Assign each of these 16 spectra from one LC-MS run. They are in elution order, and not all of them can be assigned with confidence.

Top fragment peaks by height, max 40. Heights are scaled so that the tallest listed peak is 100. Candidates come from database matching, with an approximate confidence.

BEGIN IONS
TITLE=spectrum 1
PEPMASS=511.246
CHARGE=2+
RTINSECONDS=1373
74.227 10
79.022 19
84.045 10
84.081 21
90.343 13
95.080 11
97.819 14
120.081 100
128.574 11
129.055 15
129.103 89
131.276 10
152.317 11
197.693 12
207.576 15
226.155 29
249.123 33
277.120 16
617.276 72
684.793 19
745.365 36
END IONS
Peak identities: none
Putative IDs: no reliable match

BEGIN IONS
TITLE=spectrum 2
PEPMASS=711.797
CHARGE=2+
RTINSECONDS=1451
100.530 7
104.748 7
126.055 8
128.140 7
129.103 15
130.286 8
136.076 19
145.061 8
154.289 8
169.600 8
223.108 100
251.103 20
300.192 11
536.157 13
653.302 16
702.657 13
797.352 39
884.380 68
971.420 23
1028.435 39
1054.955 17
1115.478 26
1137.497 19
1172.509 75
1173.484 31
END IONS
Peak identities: y7 = 653.302 | y9 = 797.352 | y10 = 884.380 | y11 = 971.420 | y12 = 1028.435 | y13 = 1115.478 | y14 = 1172.509 | b2 = 251.103 | y2-H2O = 145.061 | a2 = 223.108 | imm. Y = 136.076
Putative IDs:
* SYGSGSSSGGYRGGSG, probability 90%
Elemental formula: C56H83N19O25
Protein match: Keratin, type II cytoskeletal 1 (KRT1, P04264)

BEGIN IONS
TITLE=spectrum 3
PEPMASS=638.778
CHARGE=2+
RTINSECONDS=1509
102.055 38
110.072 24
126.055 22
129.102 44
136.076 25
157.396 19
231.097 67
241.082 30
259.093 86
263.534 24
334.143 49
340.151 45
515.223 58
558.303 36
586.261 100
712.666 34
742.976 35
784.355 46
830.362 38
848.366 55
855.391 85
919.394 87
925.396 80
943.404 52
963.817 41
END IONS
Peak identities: none
Putative IDs: unknown

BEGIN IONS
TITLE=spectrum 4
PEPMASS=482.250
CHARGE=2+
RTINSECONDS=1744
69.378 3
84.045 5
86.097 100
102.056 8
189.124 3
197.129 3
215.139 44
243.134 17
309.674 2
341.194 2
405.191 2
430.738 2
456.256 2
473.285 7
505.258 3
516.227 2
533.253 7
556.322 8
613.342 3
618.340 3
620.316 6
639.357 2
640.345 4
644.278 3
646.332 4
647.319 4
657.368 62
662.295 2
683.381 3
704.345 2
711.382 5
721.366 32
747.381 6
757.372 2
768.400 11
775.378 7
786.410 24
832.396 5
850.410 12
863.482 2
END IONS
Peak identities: y2 = 189.124 | y4 = 473.285 | y5 = 620.316 | y6 = 721.366 | y7 = 850.410 | b2 = 243.134 | b5 = 647.319 | b6 = 775.378 | y4-NH3 = 456.256 | y5-CH4SO = 556.322 | y6-CH4SO = 657.368 | y6-NH3 = 704.345 | y7-CH4SO = 786.410 | y7-H2O = 832.396 | b6-CH4SO = 711.382 | b6-H2O = 757.372 | a2 = 215.139 | a6 = 747.381 | int TM[Oxidation]R = 405.191 | int TM[Oxidation]RQ = 533.253 | imm. E-H2O = 84.045 | imm. L/I = 86.097 | imm. E = 102.056
Putative IDs:
* LETM[Oxidation]RQLG, probability 99%
Elemental formula: C39H70N12O14S
Protein match: Ameloblastin (AMBN, Q9NP70)

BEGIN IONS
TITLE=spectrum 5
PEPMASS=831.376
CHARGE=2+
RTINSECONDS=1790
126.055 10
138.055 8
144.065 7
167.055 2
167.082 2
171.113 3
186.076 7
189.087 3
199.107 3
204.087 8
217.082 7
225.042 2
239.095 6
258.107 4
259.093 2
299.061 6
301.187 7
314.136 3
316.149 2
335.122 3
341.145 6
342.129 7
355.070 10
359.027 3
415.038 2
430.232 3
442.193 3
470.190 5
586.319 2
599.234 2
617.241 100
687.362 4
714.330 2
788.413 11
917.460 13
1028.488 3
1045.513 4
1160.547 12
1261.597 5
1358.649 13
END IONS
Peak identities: y3 = 301.187 | y4 = 430.232 | y6 = 586.319 | y7 = 687.362 | y8 = 788.413 | y9 = 917.460 | y10 = 1045.513 | y11 = 1160.547 | y12 = 1261.597 | y13 = 1358.649 | b2 = 217.082 | b6 = 617.241 | y10-NH3 = 1028.488 | y14-H2O²⁺ = 714.330 | b6-H2O = 599.234 | a2 = 189.087 | int PT-CO = 171.113 | int PT = 199.107 | int QE = 258.107 | int ESP = 314.136 | int PTDQ = 442.193
Putative IDs:
* SESPTDQETTGVEGPK, probability 99%
Elemental formula: C67H108N18O31
Protein match: Collagen alpha-1(I) chain (COL1A1, P02452)

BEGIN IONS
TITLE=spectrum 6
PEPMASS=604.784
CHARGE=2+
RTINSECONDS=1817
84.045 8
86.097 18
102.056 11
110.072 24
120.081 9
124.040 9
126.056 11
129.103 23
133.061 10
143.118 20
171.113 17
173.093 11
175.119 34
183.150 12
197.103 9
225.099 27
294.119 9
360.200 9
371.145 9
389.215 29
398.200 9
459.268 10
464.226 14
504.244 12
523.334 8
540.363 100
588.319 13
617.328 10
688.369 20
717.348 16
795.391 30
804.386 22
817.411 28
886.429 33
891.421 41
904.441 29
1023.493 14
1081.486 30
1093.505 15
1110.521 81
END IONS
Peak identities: y1 = 175.119 | y4 = 360.200 | y5 = 459.268 | y7 = 717.348 | y8 = 804.386 | y9 = 891.421 | b2 = 171.113 | a2 = 143.118 | imm. E-H2O = 84.045 | imm. L/I = 86.097 | imm. E = 102.056
Putative IDs:
* GIM[Oxidation]SSEEVAGGR, probability 99%
Elemental formula: C47H81N15O20S
Protein match: Ameloblastin (AMBN, Q9NP70)

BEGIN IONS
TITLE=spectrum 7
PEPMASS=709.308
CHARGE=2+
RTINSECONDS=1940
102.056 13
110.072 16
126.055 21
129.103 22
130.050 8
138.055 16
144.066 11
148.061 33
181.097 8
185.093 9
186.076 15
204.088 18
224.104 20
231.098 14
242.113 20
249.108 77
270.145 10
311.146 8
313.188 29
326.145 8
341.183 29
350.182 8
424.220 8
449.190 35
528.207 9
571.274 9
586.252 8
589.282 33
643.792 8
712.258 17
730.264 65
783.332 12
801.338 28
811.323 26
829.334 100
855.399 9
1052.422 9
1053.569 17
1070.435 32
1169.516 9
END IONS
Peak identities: y1 = 148.061 | y2 = 249.108 | y6 = 589.282 | b3 = 326.145 | b5 = 528.207 | b7 = 730.264 | b8 = 829.334 | b11 = 1070.435 | b12 = 1169.516 | y1-H2O = 130.050 | y2-H2O = 231.098 | y6-H2O = 571.274 | b7-H2O = 712.258 | b8-H2O = 811.323 | b11-H2O = 1052.422 | a8 = 801.338 | int PS = 185.093 | int PSG-H2O = 224.104 | int PSG = 242.113 | int VPSG = 341.183 | imm. E = 102.056 | imm. H = 110.072
Putative IDs:
* SHTSDSDVPSGVTE, probability 99%
Elemental formula: C56H88N16O27
Protein match: Clusterin (CLU, P10909)

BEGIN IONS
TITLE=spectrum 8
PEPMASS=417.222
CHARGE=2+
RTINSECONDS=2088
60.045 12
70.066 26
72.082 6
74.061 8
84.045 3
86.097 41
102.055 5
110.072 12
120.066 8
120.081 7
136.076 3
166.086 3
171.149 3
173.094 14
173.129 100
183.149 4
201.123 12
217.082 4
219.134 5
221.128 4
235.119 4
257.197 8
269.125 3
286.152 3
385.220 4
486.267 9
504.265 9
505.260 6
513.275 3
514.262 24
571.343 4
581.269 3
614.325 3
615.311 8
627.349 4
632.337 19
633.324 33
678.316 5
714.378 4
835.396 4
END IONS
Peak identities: y1 = 120.066 | y2 = 219.134 | y5 = 633.324 | b2 = 201.123 | b4 = 486.267 | b5 = 615.311 | b6 = 714.378 | y1-H2O = 102.055 | a1 = 60.045 | a2 = 173.129 | int RE = 286.152 | int REEV = 514.262 | imm. V = 72.082 | imm. T = 74.061 | imm. E-H2O = 84.045 | imm. L/I = 86.097
Putative IDs:
* SLREEVT, probability 50%
* SLQGTQVT, probability 10%
More than one peptide fits the precursor and some of the fragments.

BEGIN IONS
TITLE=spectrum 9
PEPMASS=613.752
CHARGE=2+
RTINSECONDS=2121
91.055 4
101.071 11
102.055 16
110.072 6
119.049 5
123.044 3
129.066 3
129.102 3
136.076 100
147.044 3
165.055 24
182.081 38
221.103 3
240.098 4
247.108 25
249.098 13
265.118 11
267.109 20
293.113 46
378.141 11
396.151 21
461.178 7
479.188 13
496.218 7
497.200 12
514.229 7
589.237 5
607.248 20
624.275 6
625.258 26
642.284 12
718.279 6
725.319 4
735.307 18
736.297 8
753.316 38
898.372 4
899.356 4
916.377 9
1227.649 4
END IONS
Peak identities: y1 = 182.081 | b2 = 267.109 | b3 = 396.151 | b4 = 497.200 | b5 = 625.258 | b6 = 753.316 | b7 = 916.377 | y2-H2O = 293.113 | b2-H2O = 249.098 | b3-H2O = 378.141 | b4-H2O = 479.188 | b4-H2O²⁺ = 240.098 | b5-H2O = 607.248 | b6-H2O = 735.307 | b6-NH3 = 736.297 | b7-H2O = 898.372 | b7-NH3 = 899.356 | a1 = 102.055 | a6 = 725.319 | int HETQ = 496.218 | imm. Q = 101.071 | imm. H = 110.072 | imm. Y = 136.076
Putative IDs:
* EHETQQYEY, probability 99%
Elemental formula: C53H71N13O21
Protein match: Ameloblastin (AMBN, Q9NP70)

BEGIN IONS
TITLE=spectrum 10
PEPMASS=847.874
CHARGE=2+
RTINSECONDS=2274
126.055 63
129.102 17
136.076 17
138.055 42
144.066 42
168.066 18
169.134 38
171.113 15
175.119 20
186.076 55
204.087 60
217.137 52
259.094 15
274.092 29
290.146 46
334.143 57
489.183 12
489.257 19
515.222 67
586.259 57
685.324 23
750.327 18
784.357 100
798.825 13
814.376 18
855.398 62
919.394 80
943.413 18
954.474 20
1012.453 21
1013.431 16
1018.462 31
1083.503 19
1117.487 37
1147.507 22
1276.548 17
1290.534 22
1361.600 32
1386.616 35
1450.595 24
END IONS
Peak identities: y3 = 334.143 | y9 = 919.394 | y10 = 1018.462 | y11 = 1147.507 | y12 = 1276.548 | b13 = 1361.600 | y8-CH4SO = 784.357 | y9-CH4SO = 855.398 | y11-CH4SO = 1083.503 | y14-CH4SO = 1386.616 | b10-H2O = 943.413 | a2 = 217.137
Putative IDs:
* IMSSEEVAGGREDPM[Oxidation]A, probability 90%
Elemental formula: C67H111N19O28S2
Protein match: Ameloblastin (AMBN, Q9NP70)

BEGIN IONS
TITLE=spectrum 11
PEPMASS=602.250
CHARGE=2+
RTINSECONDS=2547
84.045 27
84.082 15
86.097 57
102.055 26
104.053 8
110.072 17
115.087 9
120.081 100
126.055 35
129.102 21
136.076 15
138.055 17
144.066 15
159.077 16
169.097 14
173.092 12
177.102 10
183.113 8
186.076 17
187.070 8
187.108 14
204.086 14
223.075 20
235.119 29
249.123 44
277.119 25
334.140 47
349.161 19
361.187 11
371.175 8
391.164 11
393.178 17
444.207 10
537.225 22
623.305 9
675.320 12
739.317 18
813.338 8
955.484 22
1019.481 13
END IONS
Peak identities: y2 = 223.075 | y4 = 391.164 | y7 = 739.317 | b2 = 277.119 | b3 = 334.140 | b7 = 813.338 | y2-CH4SO = 159.077 | y7-CH4SO = 675.320 | a2 = 249.123 | int PHN = 349.161 | imm. E-H2O = 84.045 | imm. E = 102.055 | imm. M = 104.053 | imm. H = 110.072 | imm. F = 120.081
Putative IDs:
* FEGMPHNPAM[Oxidation]G, probability 85%
Elemental formula: C51H74N14O16S2
Protein match: Ameloblastin (AMBN, Q9NP70)

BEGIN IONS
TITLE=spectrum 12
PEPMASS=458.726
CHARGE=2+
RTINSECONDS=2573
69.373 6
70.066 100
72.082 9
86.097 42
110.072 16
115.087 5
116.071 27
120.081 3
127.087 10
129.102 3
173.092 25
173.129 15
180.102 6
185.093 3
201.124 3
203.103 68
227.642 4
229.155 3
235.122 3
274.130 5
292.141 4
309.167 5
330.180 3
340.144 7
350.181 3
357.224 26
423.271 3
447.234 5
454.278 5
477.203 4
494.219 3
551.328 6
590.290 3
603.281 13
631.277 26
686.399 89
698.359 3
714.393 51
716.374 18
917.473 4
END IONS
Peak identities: y1 = 116.071 | y2 = 173.092 | b3 = 292.141 | b5 = 494.219 | b6 = 631.277 | b3-H2O = 274.130 | a2 = 127.087 | a6 = 603.281 | int HMA = 340.144 | int HMAH = 477.203 | imm. P = 70.066 | imm. L/I = 86.097 | imm. H = 110.072
Putative IDs:
* GPHMAHLGP, probability 98%
Elemental formula: C40H61N13O10S
Protein match: Enamelin (ENAM, Q9NRM1)

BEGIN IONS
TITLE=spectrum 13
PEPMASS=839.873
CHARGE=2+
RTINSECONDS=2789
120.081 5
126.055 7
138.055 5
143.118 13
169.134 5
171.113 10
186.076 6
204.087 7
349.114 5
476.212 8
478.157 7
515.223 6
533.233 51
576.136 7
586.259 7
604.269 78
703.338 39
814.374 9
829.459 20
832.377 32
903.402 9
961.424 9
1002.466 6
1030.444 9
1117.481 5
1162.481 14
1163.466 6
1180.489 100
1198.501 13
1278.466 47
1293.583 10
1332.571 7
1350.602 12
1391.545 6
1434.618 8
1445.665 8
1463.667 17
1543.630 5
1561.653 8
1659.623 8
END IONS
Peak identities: y8 = 832.377 | y9 = 903.402 | y10 = 1002.466 | y14 = 1434.618 | b10 = 961.424
Putative IDs:
* IMSSEEVAGGREDPMA, probability 90%
Elemental formula: C67H111N19O27S2
Protein match: Ameloblastin (AMBN, Q9NP70)

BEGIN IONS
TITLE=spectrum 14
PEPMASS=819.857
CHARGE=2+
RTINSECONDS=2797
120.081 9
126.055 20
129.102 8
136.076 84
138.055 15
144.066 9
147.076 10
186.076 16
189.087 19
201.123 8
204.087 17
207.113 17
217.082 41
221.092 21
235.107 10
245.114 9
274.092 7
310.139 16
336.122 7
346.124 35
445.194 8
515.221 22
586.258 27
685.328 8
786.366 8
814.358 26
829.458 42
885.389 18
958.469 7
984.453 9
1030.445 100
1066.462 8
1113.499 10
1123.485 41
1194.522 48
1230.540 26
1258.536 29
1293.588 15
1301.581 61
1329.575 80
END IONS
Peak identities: y2 = 147.076 | y3 = 310.139 | y10 = 1066.462 | y11 = 1123.485 | y12 = 1194.522 | y13 = 1293.588 | b2 = 217.082 | b3 = 346.124 | b4 = 445.194 | b10 = 1030.445 | b12 = 1258.536 | b13 = 1329.575 | a2 = 189.087 | a12 = 1230.540 | a13 = 1301.581 | int AY-CO = 207.113 | int YG = 221.092 | int AY = 235.107 | imm. Y = 136.076
Putative IDs:
* SEEVAGGREDPMAYGA, probability 99%
Elemental formula: C67H103N19O27S
Protein match: Ameloblastin (AMBN, Q9NP70)

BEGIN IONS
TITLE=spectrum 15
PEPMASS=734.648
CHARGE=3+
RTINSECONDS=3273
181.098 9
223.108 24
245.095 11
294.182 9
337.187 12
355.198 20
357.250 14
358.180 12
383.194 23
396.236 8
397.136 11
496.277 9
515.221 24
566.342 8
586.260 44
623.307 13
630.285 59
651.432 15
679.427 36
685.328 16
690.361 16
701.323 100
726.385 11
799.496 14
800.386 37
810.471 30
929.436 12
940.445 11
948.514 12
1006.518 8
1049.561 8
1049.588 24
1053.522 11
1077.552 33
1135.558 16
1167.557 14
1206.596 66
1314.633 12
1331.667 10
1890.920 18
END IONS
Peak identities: none
Putative IDs: not identified

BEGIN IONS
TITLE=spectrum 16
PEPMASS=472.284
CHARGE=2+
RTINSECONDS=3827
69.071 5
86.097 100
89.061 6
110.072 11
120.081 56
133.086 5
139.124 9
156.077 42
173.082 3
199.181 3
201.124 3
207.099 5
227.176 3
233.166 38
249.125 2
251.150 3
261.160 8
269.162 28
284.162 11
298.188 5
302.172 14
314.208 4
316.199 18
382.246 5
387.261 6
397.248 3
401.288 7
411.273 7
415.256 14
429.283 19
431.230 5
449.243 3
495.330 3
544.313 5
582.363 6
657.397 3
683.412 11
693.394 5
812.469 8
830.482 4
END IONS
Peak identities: y1 = 156.077 | y2 = 269.162 | y3 = 382.246 | y4 = 495.330 | y5 = 582.363 | y6 = 683.412 | y7 = 830.482 | b2 = 261.160 | b4 = 449.243 | y2-H2O = 251.150 | y7-H2O = 812.469 | b4-H2O = 431.230 | b5-H2O = 544.313 | b6-H2O = 657.397 | a2 = 233.166 | int LI-CO = 199.181 | int SL = 201.124 | int LI = 227.176 | int FT = 249.125 | int TSL-H2O = 284.162 | int TSL = 302.172 | int SLI = 314.208 | int TSLI = 415.256 | imm. L/I = 86.097 | imm. H = 110.072 | imm. F = 120.081
Putative IDs:
* IFTSLIIH, probability 99%
Elemental formula: C46H74N10O11
Protein match: Amelotin (AMTN, Q6UX39)

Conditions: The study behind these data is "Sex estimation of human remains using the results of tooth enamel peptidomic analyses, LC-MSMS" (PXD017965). Sampled organism(s): Homo sapiens. The sample: material: tooth enamel (archaeological remains). There was no protease digestion in this experiment. These spectra were measured on Q Exactive.